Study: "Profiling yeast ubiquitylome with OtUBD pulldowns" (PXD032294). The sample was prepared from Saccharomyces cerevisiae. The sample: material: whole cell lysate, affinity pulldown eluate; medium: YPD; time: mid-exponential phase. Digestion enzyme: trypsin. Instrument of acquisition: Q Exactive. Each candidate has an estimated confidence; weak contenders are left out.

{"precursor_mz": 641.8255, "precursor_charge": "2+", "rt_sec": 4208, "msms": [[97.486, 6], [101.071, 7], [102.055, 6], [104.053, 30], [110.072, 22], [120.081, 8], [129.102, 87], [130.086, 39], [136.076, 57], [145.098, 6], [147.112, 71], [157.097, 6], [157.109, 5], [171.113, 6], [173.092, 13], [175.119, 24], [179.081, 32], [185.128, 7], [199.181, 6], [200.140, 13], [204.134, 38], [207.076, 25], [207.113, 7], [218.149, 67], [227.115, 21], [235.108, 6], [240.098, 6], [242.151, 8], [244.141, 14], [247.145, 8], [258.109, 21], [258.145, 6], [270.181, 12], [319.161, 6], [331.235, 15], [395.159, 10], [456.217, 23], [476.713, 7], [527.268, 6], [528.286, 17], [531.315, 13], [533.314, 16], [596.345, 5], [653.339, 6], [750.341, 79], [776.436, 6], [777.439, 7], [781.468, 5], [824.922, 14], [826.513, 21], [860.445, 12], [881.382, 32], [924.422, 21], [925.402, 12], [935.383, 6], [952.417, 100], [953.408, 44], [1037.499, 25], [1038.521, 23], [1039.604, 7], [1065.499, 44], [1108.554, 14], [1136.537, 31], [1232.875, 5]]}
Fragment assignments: 147.112 [y1+], 218.149 [y2+], 331.235 [y3+], 533.314 [y5+], 244.141 [b2+], 750.341 [b6+], 881.382 [b7+], 952.417 [b8+], 476.713 [b8++], 1065.499 [b9+], 1136.537 [b10+], 129.102 [y1-H2O+], 130.086 [y1-NH3+], 200.140 [y2-H2O+], 227.115 [b2-NH3+], 935.383 [b8-NH3+], 924.422 [a8+], 185.128 [int(AI)], 102.055 [imm E], 104.053 [imm M], 136.076 [imm Y]
Sequences that fit:
1. RSEYVDMAIAK, 0.99
Monoisotopic mass: 1281.6387 Da | Precursor mass error: -1.8 ppm | Explained intensity: 58% | Cleavages seen: 6 of 10 | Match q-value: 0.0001 | Taxon: Saccharomyces cerevisiae | Precursor neutral mass: 1281.636 Da